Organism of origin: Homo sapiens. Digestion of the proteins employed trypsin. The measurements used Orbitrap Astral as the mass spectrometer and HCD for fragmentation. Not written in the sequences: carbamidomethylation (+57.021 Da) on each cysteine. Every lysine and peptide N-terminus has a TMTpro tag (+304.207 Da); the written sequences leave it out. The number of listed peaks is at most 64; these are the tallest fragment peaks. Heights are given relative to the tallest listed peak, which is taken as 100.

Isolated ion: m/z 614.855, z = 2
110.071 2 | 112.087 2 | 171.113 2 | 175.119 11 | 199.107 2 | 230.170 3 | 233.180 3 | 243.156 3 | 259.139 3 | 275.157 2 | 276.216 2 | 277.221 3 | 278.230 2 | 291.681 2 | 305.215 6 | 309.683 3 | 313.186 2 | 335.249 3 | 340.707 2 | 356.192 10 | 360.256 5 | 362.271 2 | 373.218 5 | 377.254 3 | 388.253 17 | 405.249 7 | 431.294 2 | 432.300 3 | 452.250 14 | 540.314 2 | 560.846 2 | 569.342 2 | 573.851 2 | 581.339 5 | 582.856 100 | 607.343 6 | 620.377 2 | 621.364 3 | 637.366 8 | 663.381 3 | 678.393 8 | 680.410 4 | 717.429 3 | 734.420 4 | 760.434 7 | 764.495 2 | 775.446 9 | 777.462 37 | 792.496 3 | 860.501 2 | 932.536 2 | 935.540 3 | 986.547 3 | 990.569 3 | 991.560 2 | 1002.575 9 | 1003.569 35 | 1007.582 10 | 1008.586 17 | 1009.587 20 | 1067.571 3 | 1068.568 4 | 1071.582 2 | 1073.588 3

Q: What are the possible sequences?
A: M[Oxidation]PPPLPTR [almost certain, 98%]

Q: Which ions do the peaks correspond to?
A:
m/z 112.087: immonium R-NH3
m/z 175.119: y1
m/z 259.139: y2-NH3
m/z 305.215: intact tag
m/z 340.707: y6++
m/z 356.192: y3-NH3
m/z 373.218: y3
m/z 405.249: internal-PPPL
m/z 452.250: b1
m/z 582.856: parent-CH4SO++
m/z 663.381: y6-NH3
m/z 680.410: y6
m/z 760.434: y7-NH3
m/z 777.462: y7
m/z 792.496: b5-CH4SO
m/z 935.540: b6-H2O

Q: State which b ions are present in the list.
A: b1.

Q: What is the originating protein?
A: Glial fibrillary acidic protein (GFAP, P14136), residues 42 to 49.